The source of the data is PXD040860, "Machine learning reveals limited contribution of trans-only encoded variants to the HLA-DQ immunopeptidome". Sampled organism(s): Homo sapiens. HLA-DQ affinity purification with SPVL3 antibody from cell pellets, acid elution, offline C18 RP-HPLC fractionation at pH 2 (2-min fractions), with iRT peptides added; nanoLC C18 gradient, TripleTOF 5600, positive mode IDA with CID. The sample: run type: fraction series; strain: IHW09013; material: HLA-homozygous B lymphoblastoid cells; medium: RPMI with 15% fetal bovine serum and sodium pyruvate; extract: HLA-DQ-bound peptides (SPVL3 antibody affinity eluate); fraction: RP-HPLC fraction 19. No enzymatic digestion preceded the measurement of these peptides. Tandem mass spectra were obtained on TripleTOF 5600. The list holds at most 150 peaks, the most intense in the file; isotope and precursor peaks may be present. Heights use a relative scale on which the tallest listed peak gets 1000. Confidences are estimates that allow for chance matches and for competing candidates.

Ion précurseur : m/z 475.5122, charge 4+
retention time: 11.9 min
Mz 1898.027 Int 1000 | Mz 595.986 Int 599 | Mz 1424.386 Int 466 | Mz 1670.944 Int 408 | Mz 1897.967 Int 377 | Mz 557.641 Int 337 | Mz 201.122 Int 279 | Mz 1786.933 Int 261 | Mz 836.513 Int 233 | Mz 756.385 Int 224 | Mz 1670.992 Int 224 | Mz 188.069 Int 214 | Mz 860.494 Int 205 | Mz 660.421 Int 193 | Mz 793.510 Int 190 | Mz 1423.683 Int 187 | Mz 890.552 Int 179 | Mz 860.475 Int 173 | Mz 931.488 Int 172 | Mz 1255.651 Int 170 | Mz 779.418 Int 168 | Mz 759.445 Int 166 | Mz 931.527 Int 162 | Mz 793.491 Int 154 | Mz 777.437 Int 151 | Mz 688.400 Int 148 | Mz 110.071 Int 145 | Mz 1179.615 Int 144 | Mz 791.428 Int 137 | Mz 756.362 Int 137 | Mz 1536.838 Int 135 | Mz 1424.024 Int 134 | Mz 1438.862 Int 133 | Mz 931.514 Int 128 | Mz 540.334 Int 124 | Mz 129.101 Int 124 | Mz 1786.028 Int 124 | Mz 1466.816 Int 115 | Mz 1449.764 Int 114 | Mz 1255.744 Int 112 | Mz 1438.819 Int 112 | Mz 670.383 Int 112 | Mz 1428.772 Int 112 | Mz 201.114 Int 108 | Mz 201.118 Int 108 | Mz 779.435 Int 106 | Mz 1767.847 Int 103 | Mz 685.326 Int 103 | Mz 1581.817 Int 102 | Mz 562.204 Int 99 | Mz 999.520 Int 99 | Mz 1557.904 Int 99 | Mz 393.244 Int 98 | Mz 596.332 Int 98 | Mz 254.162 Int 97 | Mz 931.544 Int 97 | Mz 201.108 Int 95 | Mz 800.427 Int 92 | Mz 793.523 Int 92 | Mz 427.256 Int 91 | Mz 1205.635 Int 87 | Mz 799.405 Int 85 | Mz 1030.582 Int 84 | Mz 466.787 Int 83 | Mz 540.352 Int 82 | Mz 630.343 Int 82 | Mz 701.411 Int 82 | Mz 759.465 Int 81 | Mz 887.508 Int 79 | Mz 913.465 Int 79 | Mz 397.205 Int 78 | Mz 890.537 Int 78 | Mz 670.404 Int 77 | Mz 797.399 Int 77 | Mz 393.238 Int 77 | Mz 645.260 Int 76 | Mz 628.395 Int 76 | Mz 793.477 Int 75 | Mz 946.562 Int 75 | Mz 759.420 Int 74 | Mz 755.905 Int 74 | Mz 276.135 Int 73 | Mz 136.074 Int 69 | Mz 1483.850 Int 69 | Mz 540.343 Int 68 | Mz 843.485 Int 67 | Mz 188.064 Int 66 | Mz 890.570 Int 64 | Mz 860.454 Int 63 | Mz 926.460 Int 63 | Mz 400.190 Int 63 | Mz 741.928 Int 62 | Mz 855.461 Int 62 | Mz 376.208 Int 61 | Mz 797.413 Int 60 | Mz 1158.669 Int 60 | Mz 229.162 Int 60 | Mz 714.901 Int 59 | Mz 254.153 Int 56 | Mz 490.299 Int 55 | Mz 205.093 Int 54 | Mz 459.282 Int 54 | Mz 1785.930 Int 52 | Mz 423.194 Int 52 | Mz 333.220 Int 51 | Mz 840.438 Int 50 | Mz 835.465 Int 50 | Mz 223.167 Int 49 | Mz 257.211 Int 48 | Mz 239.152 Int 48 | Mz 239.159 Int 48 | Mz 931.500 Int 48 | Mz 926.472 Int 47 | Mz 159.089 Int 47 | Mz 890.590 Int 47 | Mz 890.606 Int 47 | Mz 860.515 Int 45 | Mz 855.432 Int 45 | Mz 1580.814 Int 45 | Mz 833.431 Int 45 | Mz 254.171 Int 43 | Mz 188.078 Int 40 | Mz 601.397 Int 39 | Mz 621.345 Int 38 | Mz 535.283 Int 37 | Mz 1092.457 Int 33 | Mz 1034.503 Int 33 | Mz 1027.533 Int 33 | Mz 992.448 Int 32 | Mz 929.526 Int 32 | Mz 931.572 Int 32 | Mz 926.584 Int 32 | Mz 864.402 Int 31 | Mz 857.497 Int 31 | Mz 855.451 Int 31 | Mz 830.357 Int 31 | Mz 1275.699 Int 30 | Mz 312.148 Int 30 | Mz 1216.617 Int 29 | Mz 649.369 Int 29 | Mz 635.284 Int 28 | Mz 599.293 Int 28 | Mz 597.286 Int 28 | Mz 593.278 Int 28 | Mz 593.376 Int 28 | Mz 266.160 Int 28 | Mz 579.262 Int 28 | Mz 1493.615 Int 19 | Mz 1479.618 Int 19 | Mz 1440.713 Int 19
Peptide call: IDLENRQVATKRAQAW, 99%
Modified residues: none
Mass error: +3.9 ppm
From protein: Ras-related protein Rab-7a (RAB7A, P51149)
Residues: 127-142
Organism: Homo sapiens
Stretches of unproven order: N5-Q7, K11-Q14
Matched peaks: 201.122: a2; 205.093: y1; 276.135: y2; 557.641: y14 3+; 595.986: y15 3+; 649.369: y11-NH3 2+; 714.901: y12 2+; 759.420: y6; 779.418: y13 2+; 860.475: y7; 931.514: y8; 1030.582: y9; 1428.772: y12; 1785.930: y15